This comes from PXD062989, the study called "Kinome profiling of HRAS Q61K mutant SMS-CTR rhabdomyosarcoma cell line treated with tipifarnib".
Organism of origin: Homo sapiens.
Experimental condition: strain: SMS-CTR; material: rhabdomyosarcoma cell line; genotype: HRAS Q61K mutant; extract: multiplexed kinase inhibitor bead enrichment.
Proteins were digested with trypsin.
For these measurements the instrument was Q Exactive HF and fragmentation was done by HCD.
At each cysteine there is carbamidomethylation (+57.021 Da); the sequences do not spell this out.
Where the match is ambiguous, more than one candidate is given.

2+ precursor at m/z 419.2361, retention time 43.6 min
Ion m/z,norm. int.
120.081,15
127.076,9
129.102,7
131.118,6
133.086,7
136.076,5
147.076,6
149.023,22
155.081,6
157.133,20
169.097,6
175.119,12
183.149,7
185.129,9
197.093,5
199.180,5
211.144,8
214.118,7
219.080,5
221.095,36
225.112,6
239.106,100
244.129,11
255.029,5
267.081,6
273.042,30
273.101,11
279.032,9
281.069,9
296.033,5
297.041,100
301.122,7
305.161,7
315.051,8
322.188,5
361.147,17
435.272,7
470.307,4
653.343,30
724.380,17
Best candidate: LASMIFR
Match confidence: 98%
Modifications: none; Elemental formula: C38H64N10O9S; Precursor mass error: -0.2 ppm; Backbone bonds with an ion: 5 of 6; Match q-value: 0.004; Order not fixed by the main ion series: S3-M4
Ions assigned:
175.119  y1+
322.188  y2+
435.272  y3+
653.343  y5+
724.380  y6+
185.129  b2+
305.161  y2-NH3+
157.133  a2+
120.081  immonium F